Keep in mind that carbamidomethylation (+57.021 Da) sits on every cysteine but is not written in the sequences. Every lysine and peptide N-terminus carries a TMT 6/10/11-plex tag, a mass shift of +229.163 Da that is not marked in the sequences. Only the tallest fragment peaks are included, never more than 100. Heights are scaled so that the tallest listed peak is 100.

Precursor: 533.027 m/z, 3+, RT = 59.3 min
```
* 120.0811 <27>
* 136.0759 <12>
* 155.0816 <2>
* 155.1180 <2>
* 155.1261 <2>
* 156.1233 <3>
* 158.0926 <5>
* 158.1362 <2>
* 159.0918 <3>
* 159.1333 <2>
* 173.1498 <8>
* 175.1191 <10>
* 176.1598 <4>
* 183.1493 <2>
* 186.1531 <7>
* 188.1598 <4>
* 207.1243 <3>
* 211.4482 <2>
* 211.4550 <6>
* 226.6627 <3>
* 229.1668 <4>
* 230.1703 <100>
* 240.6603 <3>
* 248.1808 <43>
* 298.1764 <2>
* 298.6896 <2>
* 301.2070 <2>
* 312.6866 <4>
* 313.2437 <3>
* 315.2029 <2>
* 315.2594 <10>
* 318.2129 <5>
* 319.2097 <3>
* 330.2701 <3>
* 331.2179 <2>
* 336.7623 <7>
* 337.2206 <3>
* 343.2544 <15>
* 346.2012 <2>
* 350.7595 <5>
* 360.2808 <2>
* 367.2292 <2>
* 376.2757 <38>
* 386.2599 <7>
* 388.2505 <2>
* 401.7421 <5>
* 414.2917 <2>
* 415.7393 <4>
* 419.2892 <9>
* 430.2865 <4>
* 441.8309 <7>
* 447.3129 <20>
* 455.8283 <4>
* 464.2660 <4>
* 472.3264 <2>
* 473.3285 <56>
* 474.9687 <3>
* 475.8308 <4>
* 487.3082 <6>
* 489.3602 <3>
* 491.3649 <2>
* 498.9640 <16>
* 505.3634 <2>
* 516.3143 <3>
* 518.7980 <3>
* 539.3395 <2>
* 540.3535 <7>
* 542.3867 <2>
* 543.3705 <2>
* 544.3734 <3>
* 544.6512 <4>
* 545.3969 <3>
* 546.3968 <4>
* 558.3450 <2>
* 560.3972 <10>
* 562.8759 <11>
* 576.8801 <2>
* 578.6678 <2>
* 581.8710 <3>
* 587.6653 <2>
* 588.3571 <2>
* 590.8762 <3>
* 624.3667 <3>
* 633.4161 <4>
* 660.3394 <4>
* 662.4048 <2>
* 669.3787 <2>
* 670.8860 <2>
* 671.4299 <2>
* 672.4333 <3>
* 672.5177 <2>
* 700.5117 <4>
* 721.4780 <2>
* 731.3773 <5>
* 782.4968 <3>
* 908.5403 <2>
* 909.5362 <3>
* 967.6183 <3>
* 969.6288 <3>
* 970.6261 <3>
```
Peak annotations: y1 +K (376.28); y2 +P (473.33); y3 +D (588.36); b1 +L (343.25); b2 +K (700.51); b2++ (350.76); b4++ +PL (455.83); b5++ +V (505.36); b6++ +D (562.88); y5-H2O (782.50); b4-NH3++ (447.31); a1 (315.26); a2 (672.52); tag ion (230.17)
First choice: LKPLVDPK [confident, 99%]
Mods: only the fixed ones; Chemical formula: C67[13C]12H136N13[15N]3O17; Calculated mass: 1596.0583 Da; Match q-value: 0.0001; Order not fixed by the main ion series: P3-L4

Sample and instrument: In terms of species, the sample is from Mus musculus. Experimental condition: material: liver. Peptides were generated by digestion with trypsin. Instrument | Q Exactive HF.